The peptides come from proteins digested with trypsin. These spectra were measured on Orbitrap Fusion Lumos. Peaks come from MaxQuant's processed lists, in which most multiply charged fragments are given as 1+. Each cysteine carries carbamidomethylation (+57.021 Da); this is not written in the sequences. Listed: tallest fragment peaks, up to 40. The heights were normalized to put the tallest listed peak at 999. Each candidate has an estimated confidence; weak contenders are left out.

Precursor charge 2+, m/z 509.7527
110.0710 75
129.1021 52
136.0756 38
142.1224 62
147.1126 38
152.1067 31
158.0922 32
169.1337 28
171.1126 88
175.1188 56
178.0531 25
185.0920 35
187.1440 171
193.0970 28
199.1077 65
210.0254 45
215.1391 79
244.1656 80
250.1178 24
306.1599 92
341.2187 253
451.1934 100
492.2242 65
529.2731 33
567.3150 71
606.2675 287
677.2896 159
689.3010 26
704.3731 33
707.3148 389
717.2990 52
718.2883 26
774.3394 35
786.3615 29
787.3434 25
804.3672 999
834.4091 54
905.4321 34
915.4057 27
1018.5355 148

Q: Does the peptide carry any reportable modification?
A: No, none.

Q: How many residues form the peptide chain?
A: Its length is 9 residues.

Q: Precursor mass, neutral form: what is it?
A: First m/z − 1.00728, then × 2: 1017.491 Da.

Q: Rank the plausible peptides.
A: LTPTNGEMR
P(correct): 99%

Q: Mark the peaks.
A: y(1)-NH3 = 158.0922; TP-CO internal = 171.1126; y(1) = 175.1188; a(2) = 187.1440; TP internal = 199.1077; b(2) = 215.1391; y(2) = 306.1599; y(4) = 492.2242; y(5) = 606.2675; y(6)-H2O = 689.3010; y(6) = 707.3148; y(7)-H2O = 786.3615; y(7)-NH3 = 787.3434; y(7) = 804.3672

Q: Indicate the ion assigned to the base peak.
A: m/z 804.3672, ion y(7), the last 7 residues (PTNGEMR), charge 1+.

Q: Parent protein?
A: ATP-binding cassette sub-family F member 1 (Abcf1, Q6P542), residues 667 to 675.

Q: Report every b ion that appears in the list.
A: b2.

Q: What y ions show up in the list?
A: y1, y2, y4, y5, y6 and y7.